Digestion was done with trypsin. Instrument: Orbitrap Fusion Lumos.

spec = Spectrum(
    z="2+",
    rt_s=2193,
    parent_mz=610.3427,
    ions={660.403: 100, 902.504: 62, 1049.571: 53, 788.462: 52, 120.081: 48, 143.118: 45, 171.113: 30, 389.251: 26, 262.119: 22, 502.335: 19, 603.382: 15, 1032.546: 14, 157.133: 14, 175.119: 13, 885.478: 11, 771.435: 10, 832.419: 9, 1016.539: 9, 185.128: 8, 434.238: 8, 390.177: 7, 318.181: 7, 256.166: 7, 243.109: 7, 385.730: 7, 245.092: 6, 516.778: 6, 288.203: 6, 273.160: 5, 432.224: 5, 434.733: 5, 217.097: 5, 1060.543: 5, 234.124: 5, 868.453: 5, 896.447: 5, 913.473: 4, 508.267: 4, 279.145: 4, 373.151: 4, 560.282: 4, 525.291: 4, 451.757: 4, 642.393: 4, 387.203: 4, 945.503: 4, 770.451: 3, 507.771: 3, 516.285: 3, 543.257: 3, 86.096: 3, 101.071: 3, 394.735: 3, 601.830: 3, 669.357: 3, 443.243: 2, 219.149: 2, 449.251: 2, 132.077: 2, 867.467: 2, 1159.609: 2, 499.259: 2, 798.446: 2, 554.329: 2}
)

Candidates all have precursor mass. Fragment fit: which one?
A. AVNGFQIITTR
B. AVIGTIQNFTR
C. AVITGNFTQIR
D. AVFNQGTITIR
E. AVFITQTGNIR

D, AVFNQGTITIR.

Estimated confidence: very high, 99%
Annotated peaks: L/I immonium (86.10) | Q immonium (101.07) | F immonium (120.08) | a2 (143.12) | b2 (171.11) | y1 (175.12) | internal FN-CO (234.12) | internal NQ (243.11) | internal FN (262.12) | y2 (288.20) | b3 (318.18) | y7-H2O++ (385.73) | y3 (389.25) | internal FNQ (390.18) | y7++ (394.74) | b4 (432.22) | y8-NH3++ (443.24) | y8++ (451.76) | y4 (502.34) | y9-H2O++ (516.29) | y9-NH3++ (516.78) | y9++ (525.29) | b5-NH3 (543.26) | b5 (560.28) | precursor-NH3++ (601.83) | y5 (603.38) | y6-H2O (642.39) | y6 (660.40) | y7-H2O (770.45) | y7-NH3 (771.44) | y7 (788.46) | y8-NH3 (885.48) | y8 (902.50) | y9-NH3 (1032.55) | y9 (1049.57)